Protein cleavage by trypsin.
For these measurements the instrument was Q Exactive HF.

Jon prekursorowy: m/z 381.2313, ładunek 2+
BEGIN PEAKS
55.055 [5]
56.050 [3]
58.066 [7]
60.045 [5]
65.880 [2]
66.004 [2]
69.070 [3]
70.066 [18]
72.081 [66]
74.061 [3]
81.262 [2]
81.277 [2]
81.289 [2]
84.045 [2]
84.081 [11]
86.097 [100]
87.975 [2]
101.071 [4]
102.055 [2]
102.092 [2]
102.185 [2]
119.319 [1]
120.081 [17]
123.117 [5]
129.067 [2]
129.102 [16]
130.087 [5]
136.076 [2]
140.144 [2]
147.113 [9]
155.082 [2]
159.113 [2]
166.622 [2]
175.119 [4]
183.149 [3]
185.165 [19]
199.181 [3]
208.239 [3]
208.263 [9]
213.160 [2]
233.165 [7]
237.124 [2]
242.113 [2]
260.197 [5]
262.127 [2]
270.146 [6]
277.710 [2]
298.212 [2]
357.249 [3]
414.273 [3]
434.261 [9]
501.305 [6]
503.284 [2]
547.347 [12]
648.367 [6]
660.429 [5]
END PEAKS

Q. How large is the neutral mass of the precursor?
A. (m/z − 1.00728) × 2 = 760.448 Da.

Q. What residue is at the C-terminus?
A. K, lysine.

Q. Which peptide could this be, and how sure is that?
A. IFSGPLK (confidence 99%)

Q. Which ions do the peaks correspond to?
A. y1 147.113, y2 260.197, y3 357.249, y4 414.273, y5 501.305, y6 648.367, y1-H2O 129.102, y1-NH3 130.087, a2 233.165, internal GP 155.082, internal SGP 242.113, immonium S 60.045, immonium P 70.066, immonium K-NH3 84.081, immonium L/I 86.097, immonium F 120.081